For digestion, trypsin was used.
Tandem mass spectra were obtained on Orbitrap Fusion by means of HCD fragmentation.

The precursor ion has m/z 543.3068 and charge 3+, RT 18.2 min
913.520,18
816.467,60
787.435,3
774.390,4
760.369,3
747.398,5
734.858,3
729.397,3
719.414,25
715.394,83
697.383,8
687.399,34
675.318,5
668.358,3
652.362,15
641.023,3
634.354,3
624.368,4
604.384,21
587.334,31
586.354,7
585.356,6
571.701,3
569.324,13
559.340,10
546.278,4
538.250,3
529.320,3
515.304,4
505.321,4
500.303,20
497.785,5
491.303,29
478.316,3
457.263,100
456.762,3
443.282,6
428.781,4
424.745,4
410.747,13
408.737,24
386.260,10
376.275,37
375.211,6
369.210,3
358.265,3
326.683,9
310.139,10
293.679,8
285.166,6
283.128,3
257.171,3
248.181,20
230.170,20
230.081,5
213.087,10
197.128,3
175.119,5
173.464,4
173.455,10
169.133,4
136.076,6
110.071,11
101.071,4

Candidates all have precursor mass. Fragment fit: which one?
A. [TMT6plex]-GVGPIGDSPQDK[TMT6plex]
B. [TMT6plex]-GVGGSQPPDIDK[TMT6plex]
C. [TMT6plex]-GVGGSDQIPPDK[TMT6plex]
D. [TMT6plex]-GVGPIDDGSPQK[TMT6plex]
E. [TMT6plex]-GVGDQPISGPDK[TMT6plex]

B, peptide [TMT6plex]-GVGGSQPPDIDK[TMT6plex].

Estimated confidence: 99%
Identified fragments:
imm(Q) 101.071
internal PD 213.087
intact tag 230.170
internal PPD 310.139
a2 358.265
y1 376.275
b2 386.260
y5(2+) 408.737
b3 443.282
y6(2+) 457.263
y2 491.303
b4 500.303
internal PPDID 538.250
a5 559.340
b5-H2O 569.324
b5 587.334
y3 604.384
a6 687.399
b6-H2O 697.383
b6 715.394
y4 719.414
y5 816.467
y6 913.520